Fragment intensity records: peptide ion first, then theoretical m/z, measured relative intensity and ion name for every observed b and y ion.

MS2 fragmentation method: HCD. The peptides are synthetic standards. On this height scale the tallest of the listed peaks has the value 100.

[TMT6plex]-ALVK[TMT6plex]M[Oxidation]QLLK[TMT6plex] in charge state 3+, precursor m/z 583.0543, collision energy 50
301.207	100	b1
376.276	51	y1
414.291	97	b2
435.812	13	b4(2+)
489.360	27	y2
513.360	47	b3
602.444	16	y3
730.502	8	y4
870.618	3	b4
1371.880	2	b8

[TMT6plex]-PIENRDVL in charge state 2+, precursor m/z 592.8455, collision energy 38
132.102	10	y1
231.170	8	y2
327.223	2	b1
420.250	19	b5(2+)
440.307	31	b2
477.764	100	b6(2+)
502.298	4	y4
569.350	43	b3
616.341	38	y5
683.393	13	b4
745.384	10	y6
858.468	8	y7

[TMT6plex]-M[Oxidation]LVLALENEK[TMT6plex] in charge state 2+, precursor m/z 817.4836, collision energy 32
376.276	75	y1
377.206	43	b1
490.290	40	b2
505.318	15	y2
589.358	56	b3
619.361	58	y3
702.442	34	b4
748.404	60	y4
773.479	23	b5
861.488	62	y5
886.563	19	b6
932.525	93	y6
1015.606	23	b7
1045.609	100	y7
1129.649	6	b8
1144.677	57	y8
1257.762	51	y9

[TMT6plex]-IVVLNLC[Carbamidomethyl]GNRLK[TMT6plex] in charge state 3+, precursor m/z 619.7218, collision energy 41
323.234	6	y3(2+)
343.254	100	b1
376.276	83	y1
380.256	5	y4(2+)
408.766	10	y5(2+)
442.323	79	b2
489.360	40	y2
541.391	100	b3
545.324	7	y7(2+)
602.345	19	y8(2+)
654.475	48	b4
658.887	21	y9(2+)
684.903	15	b10(2+)
708.421	40	y10(2+)
757.956	70	y11(2+)
768.518	60	b5
816.525	12	y5
881.602	15	b6
976.556	26	y6
1089.640	15	y7
1203.683	36	y8
1316.767	39	y9
1415.835	14	y10
1514.904	7	y11

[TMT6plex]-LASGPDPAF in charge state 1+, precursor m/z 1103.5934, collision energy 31
334.176	9	y3
343.254	16	b1
414.291	19	b2
501.323	18	b3
546.256	2	y5
558.345	16	b4
603.277	2	y6
655.398	1	b5
690.309	2	y7
761.346	2	y8
770.425	100	b6
867.477	2	b7
938.514	7	b8

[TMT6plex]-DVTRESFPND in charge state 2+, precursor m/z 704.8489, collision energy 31
248.088	10	y2
345.140	100	y3
345.197	29	b1
415.732	16	b5(2+)
444.266	9	b2
459.248	17	b6(2+)
492.209	8	y4
532.782	38	b7(2+)
545.313	3	b3
581.309	23	b8(2+)
638.330	76	b9(2+)
701.414	3	b4
830.457	2	b5
917.489	4	b6
965.432	4	y8
1064.557	23	b7

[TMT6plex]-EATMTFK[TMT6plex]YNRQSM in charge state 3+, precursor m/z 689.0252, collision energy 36
150.058	29	y1
237.090	29	y2
359.213	57	b1
430.250	29	b2
531.298	57	b3
634.360	100	b7(2+)
651.845	14	y8(2+)
662.338	43	b4
702.369	14	y9(2+)
715.891	43	b8(2+)
763.386	29	b5
772.913	43	b9(2+)
798.356	29	y6
818.413	14	y11(2+)
853.931	43	y12(2+)

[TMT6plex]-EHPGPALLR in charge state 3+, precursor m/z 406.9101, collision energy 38
175.119	30	y1
248.639	11	b2(2+)
285.192	20	y5(2+)
288.203	7	y2
297.166	3	b3(2+)
325.677	8	b4(2+)
359.213	100	b1
362.229	5	y7(2+)
374.203	1	b5(2+)
401.287	14	y3
409.722	3	b6(2+)
472.324	28	y4
496.272	75	b2
569.377	38	y5
593.324	1	b3
626.398	51	y6
650.346	3	b4
723.451	6	y7

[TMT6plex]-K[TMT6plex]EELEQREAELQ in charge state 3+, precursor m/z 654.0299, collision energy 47
147.076	100	y1
260.160	22	y2
294.218	15	b1(2+)
358.739	36	b2(2+)
423.260	84	b3(2+)
479.802	33	b4(2+)
544.324	52	b5(2+)
587.428	7	b1
608.353	24	b6(2+)
686.403	3	b7(2+)
716.471	5	b2
745.384	8	y6
750.925	3	b8(2+)
786.443	2	b9(2+)
845.513	8	b3
850.965	1	b10(2+)
873.442	10	y7
958.597	2	b4
1002.485	3	y8
1087.640	5	b5
1115.569	5	y9
1215.698	2	b6
1244.612	3	y10
1373.654	2	y11